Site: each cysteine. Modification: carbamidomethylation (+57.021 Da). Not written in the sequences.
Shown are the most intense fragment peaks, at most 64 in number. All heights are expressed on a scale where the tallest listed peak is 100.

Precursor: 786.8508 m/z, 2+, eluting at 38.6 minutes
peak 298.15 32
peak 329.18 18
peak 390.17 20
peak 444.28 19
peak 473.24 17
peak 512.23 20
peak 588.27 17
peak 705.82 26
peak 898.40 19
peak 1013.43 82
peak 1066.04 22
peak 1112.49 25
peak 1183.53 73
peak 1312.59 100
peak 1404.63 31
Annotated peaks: b3 390.17, y3 473.24, internal PEAVD 512.23, y4 588.27, y6 898.40, y7 1013.43, y8 1112.49, y9 1183.53, y10 1312.59
Peptide call: YPEAVDFYDYYK
Probability: 0.99
Modified residues: none; Monoisotopic mass: 1571.6820 Da; Intensity explained: 72%; Cleavages seen: 7 of 11; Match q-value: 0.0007; Observed mass: 1571.687 Da

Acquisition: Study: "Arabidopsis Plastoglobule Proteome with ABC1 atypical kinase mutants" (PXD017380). In terms of species, the sample is from Arabidopsis thaliana. Experimental condition: strain: Col-0; time: 2.5 weeks growth; medium: soil, 16 hour photoperiod. Enzymatic digestion was performed using trypsin. The peptides were measured on Q Exactive.